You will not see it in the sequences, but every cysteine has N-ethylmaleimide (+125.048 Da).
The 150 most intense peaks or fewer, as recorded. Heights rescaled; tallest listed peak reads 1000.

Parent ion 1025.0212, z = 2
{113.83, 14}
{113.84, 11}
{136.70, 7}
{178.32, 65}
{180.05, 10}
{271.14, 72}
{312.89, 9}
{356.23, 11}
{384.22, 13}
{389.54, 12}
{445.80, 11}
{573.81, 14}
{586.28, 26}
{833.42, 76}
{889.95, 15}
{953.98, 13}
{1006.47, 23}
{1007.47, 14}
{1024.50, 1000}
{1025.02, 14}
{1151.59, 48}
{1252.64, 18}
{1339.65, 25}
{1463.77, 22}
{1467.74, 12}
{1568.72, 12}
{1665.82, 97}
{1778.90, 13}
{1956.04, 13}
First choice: AAQLPTGASTPSRPQPQDNI
Chance of being right: 90%
Close rivals: none close
PTMs: none; Theoretical neutral mass: 2048.0287 Da; Precursor mass error: -0.4 ppm; Intensity explained: 28%; Backbone bonds with an ion: 8 of 19; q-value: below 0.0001; From protein: ATP-citrate synthase (FGENESH: predicted gene_11.31, A0A0K3CJ29); Protein's organism: Rhodotorula toruloides; Residues the ladder does not order: P5-T6, G7-A8, P11-Q15, P16-I20
Matched peaks: 586.28 = y5; 1151.59 = y10; 1252.64 = y11 +T; 1339.65 = y12 +S; 1467.74 = y14 +GA; 1665.82 = y16 +PT; 833.42 = y16++; 1778.90 = y17 +L; 889.95 = y17++; 953.98 = y18++ +Q; 271.14 = b3 +AAQ; 384.22 = b4 +L; 1463.77 = b15; 356.23 = a4; 1025.02 = precursor++

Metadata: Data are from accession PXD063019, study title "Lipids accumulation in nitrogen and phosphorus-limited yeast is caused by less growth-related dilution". Species listed for the study: Yarrowia lipolytica and Rhodotorula toruloides. Experimental condition: strain: IFO0880; material: cells; method: label-free data-dependent acquisition, Orbitrap Fusion Lumos. Protease used: trypsin. The technique used to fragment the peptides was HCD.